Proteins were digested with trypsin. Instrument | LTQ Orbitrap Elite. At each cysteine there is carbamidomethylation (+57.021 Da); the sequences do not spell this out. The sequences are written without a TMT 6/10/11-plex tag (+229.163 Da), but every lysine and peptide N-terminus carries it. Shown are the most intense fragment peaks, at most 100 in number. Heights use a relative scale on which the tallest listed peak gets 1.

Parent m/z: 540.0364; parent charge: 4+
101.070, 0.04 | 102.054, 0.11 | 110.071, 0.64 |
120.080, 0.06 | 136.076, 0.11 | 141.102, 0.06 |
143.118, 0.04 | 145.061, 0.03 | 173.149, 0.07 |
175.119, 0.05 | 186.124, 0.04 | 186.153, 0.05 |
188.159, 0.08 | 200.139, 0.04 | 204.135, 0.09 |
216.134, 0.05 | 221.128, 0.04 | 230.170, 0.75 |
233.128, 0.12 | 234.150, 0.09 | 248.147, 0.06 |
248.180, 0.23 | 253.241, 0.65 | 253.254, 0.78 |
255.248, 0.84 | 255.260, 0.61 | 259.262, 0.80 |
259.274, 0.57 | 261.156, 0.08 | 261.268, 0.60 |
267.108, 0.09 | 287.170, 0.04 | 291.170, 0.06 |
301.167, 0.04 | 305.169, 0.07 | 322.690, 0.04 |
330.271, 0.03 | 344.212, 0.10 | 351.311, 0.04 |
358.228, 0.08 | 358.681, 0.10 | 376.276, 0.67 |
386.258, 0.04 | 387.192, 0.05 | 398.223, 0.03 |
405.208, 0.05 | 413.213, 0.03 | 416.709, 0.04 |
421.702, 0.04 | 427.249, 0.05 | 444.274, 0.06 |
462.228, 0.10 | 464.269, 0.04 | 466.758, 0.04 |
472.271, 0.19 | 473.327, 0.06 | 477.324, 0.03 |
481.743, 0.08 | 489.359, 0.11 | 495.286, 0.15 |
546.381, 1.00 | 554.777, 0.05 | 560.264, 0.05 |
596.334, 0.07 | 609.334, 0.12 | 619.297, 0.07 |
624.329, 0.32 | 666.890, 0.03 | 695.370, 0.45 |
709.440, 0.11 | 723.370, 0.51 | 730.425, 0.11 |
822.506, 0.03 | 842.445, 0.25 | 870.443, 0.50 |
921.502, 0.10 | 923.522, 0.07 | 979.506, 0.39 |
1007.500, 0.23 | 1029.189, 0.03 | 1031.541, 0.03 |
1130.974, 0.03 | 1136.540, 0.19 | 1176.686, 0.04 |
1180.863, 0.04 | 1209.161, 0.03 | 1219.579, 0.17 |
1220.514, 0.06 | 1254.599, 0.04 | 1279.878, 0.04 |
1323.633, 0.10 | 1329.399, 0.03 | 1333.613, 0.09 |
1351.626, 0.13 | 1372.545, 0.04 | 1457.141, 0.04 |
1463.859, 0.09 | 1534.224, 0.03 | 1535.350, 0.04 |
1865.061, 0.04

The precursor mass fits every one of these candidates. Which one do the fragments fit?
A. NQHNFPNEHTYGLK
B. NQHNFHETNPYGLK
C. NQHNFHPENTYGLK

Option B. How many b and y ions match? 10 for A, 14 for B and 11 for C.

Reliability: 0.99
Matched peaks:
376.276 → y1
489.359 → y2
546.381 → y3
709.440 → y4
344.212 → b1
472.271 → b2
609.334 → b3
305.169 → b3(2+)
723.370 → b4
870.443 → b5
1007.500 → b6
1136.540 → b7
619.297 → b8(2+)
1351.626 → b9
560.264 → b7-NH3(2+)
1219.579 → b8-H2O
1333.613 → b9-H2O
444.274 → a2
842.445 → a5
979.506 → a6
1323.633 → a9
101.070 → immonium Q
102.054 → immonium E
110.071 → immonium H
120.080 → immonium F
136.076 → immonium Y
230.170 → intact tag